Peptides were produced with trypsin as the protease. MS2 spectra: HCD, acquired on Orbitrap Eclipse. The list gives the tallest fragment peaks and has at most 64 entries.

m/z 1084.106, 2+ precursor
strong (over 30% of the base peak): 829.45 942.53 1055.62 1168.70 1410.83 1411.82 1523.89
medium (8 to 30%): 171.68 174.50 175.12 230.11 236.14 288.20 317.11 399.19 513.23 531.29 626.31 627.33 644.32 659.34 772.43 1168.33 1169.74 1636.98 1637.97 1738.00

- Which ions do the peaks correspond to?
  y1 (175.12) | y2 (288.20) | y4 (531.29) | y5 (659.34) | y6 (772.43) | y7 (829.45) | y8 (942.53) | y9 (1055.62) | y10 (1168.70) | y13 (1523.89) | y14 (1636.98) | y15 (1738.00) | b3 (317.11) | b6 (644.32) | b5-H2O (513.23) | b6-H2O (626.31) | y14 isotope (1637.97)

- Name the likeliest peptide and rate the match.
  DSNLTLLNQLLLGLQQDLR (very strong)

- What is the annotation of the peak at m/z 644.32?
  m/z 644.32 is identified as b6, representing the first 6 residues (DSNLTL), charge 1+.

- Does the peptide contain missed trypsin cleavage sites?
  Zero missed sites.

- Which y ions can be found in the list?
  y1, y2, y4, y5, y6, y7, y8, y9, y10, y13, y14 and y15.